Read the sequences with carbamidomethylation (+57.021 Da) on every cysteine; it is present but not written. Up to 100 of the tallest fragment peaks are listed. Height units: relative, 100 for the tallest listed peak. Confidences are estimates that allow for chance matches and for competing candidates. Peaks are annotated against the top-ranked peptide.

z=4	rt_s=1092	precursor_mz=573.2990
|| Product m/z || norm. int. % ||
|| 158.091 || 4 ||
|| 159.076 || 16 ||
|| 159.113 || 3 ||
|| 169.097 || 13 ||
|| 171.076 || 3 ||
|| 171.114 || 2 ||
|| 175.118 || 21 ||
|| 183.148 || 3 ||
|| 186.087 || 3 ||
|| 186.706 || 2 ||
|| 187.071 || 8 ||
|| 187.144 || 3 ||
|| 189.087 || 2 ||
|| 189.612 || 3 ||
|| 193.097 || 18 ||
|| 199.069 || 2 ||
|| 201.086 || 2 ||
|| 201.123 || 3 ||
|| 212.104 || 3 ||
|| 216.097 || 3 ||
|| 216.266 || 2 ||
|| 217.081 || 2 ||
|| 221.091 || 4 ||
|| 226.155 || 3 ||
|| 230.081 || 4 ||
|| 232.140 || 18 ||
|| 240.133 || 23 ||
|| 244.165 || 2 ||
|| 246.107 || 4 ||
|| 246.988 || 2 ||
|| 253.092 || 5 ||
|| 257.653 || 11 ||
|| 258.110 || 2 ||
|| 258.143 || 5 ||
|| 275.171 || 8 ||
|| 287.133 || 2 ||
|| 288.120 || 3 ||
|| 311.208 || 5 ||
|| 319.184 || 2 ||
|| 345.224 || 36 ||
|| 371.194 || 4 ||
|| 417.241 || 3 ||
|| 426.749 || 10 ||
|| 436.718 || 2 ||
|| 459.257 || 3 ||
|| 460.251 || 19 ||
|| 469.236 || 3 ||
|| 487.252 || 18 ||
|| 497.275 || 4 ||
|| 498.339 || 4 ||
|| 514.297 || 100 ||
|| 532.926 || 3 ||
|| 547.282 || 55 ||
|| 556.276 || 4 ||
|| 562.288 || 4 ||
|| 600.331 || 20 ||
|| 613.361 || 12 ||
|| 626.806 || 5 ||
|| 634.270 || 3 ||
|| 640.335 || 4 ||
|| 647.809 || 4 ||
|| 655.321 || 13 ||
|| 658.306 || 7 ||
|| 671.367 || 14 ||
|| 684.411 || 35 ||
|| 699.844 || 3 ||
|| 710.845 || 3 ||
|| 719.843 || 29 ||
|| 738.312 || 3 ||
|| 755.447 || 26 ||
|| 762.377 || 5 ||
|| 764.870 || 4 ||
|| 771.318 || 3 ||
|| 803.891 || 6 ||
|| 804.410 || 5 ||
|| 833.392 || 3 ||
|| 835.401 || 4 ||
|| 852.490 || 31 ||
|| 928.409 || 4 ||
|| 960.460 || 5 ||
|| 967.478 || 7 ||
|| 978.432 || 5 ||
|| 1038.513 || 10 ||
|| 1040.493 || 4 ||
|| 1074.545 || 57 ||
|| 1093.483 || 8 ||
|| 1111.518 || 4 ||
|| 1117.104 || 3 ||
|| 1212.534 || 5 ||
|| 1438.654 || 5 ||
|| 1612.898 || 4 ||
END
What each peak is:
- 175.12: y1
- 417.24: y3
- 514.30: y4
- 257.65: y4^2+
- 613.36: y5
- 684.41: y6
- 755.45: y7
- 852.49: y8
- 426.75: y8^2+
- 562.29: b10^2+
- 626.81: b11^2+
- 655.32: b12^2+
- 1438.65: b13
- 719.84: b13^2+
- 803.89: b15^2+
- 158.09: y1-NH3
- 287.13: y2-NH3
- 497.28: y4-NH3
- 710.85: b13-H2O^2+
- 240.13: internal PAA
Match: KKVETHEAAEEGEPAAVPLER (prob. 0.99)
Molecular formula: C98H160N28O35 | Precursor mass error: +3.0 ppm | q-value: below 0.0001 | Protein: SH3 domain-containing protein (SMACR_07376, A0A8S8ZRZ9) | Position in protein: 323-343 | Measured neutral mass: 2289.167 Da | Residues the ladder does not order: K1-E10, L19-E20

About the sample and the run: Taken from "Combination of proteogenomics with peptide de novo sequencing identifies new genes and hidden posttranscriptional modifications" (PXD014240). This one is from Sordaria macrospora. The sample: strain: R19027 (wild type); genotype: wild type; genome: PRJNA391581; material: mycelium; time: 7 days; medium: BMM liquid medium; method: trypsin digestion, pH 8. The digest was prepared with trypsin.